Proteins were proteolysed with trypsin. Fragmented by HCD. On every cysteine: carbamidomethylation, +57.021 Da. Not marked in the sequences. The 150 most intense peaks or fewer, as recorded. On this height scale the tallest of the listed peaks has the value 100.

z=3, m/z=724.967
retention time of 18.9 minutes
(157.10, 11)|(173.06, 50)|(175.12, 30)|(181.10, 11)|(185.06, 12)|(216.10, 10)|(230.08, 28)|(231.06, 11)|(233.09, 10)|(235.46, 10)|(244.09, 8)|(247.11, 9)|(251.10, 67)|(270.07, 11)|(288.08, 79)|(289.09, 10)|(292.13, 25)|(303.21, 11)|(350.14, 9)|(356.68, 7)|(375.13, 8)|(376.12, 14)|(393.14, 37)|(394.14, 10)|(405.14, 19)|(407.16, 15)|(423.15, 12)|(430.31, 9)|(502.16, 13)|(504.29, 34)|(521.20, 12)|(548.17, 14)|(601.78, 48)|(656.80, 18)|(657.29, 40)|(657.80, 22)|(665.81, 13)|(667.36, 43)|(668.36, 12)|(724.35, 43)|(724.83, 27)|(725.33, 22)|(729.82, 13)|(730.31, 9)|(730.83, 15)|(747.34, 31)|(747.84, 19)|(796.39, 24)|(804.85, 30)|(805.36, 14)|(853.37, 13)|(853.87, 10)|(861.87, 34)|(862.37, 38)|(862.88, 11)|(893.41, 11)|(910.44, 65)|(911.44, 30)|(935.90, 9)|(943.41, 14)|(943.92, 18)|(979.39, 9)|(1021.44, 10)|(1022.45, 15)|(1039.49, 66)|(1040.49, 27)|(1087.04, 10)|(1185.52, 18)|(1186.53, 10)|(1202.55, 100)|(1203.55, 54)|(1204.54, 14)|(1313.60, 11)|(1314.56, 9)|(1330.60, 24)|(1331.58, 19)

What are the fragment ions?
y1 at 175.12 | y2 at 303.21 | y4 at 504.29 | y5 at 667.36 | y6 at 796.39 | y7 at 910.44 | y8 at 1039.49 | y9 at 1202.55 | y9^2 at 601.78 | y10 at 1330.60 | y10^2 at 665.81 | y11^2 at 747.34 | y12^2 at 804.85 | y13^2 at 861.87 | y14^2 at 943.41 | b2 at 173.06 | b3 at 288.08 | y7-17 at 893.41 | y8-17 at 1022.45 | y9-17 at 1185.52 | y10-17 at 1313.60 | y10-18^2 at 656.80 | y10-17^2 at 657.29 | y13-17^2 at 853.37 | b3-18 at 270.07 | b5-17 at 548.17 | internal EN-28 at 216.10 | internal ND at 230.08 | internal DD at 231.06 | internal YS-18 at 233.09 | internal EN at 244.09 | internal YS at 251.10 | internal YQ at 292.13 | internal DYN at 393.14 | internal DYQ at 407.16 | internal NDYQ at 521.20 | b3 M+1 at 289.09 | internal DYN M+1 at 394.14 | y10-17^2 M+1 at 657.80 | y5 M+1 at 668.36 | y11^2 M+1 at 747.84 | y12^2 M+1 at 805.36 | y13-17^2 M+1 at 853.87 | y13^2 M+1 at 862.37 | y7 M+1 at 911.44 | y14^2 M+1 at 943.92 | y8 M+1 at 1040.49 | y9 M+1 at 1203.55

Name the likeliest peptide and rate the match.
GDDYNDYQYENEYSNKR
Confidence: near certain

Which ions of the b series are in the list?
b2 and b3.